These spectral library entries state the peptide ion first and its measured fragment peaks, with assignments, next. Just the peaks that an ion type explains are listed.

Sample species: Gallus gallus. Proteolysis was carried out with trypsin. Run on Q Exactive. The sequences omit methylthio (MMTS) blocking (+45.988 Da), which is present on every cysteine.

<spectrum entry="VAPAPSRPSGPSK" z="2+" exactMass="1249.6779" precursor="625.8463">
<peaks>
  <p mz="129.101" intensity="10.3" ann="y1-H2O"/>
  <p mz="130.087" intensity="4.7" ann="y1-NH3"/>
  <p mz="141.102" intensity="22.0" ann="int. AP-CO"/>
  <p mz="143.118" intensity="11.8" ann="a2"/>
  <p mz="147.113" intensity="7.8" ann="y1"/>
  <p mz="169.097" intensity="22.9" ann="int. AP"/>
  <p mz="171.113" intensity="9.1" ann="b2"/>
  <p mz="234.142" intensity="9.9" ann="y2"/>
  <p mz="240.133" intensity="3.5" ann="int. APA"/>
  <p mz="268.165" intensity="5.6" ann="b3"/>
  <p mz="339.199" intensity="2.0" ann="b4"/>
  <p mz="447.741" intensity="3.9" ann="y9-H2O²⁺"/>
  <p mz="456.748" intensity="52.5" ann="y9²⁺"/>
  <p mz="492.267" intensity="10.6" ann="y10²⁺"/>
  <p mz="531.785" intensity="4.0" ann="y11-H2O²⁺"/>
  <p mz="540.794" intensity="100.0" ann="y11²⁺"/>
  <p mz="567.303" intensity="2.7" ann="y12-H2O²⁺"/>
  <p mz="576.312" intensity="24.2" ann="y12²⁺"/>
  <p mz="815.437" intensity="2.7" ann="y8"/>
  <p mz="912.489" intensity="55.1" ann="y9"/>
  <p mz="983.526" intensity="12.3" ann="y10"/>
  <p mz="1080.579" intensity="21.3" ann="y11"/>
</peaks>
</spectrum>
Conf.: 99%